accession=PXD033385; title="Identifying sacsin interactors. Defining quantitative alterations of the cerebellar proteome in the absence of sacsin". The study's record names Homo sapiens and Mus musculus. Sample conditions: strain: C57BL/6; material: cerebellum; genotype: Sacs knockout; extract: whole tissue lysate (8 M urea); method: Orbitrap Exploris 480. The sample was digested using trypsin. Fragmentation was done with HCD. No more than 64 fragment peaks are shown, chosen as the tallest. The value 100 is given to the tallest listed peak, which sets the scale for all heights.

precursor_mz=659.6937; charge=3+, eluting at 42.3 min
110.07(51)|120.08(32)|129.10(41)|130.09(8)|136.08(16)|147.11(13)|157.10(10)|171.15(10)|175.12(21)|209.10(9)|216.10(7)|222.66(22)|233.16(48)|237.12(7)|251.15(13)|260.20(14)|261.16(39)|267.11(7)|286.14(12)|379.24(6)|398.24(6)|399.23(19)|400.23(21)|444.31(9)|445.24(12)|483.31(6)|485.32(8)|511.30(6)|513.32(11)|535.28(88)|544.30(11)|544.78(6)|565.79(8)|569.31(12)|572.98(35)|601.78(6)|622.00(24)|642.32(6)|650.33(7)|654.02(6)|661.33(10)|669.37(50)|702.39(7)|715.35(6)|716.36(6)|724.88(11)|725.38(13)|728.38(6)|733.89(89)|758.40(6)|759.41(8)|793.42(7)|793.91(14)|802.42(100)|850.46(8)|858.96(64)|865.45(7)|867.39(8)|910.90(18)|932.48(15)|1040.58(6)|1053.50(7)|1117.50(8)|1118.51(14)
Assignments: 110.07 (imm H); 120.08 (imm F); 175.12 (y1+); 222.66 (y3++); 233.16 (a2+); 251.15 (internal LH); 261.16 (b2+); 267.11 (internal HE); 379.24 (y6++); 444.31 (y3+); 483.31 (a4+); 511.30 (b4+); 535.28 (y13+++); 569.31 (y9++); 572.98 (y14+++); 622.00 (y15+++); 654.02 (prec-NH3+++); 669.37 (y11++); 724.88 (y12-H2O++); 725.38 (y12-NH3++); 733.89 (y12++); 793.91 (y13-NH3++); 802.42 (y13++); 858.96 (y14++)
Likeliest peptide: LFLHESIHNEVVDRLR (prob. 99%)
Modifications: none | Monoisotopic mass: 1976.0592 Da | Error: +0.0 ppm | Share of listed intensity explained: 65% | Bonds covered: 9 of 15 | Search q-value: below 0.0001 | From protein: Alpha-aminoadipic semialdehyde dehydrogenase (Aldh7a1, Q9DBF1) | Location: 336-351 | Protein's organism: Mus musculus | Neutral mass: 1976.059 Da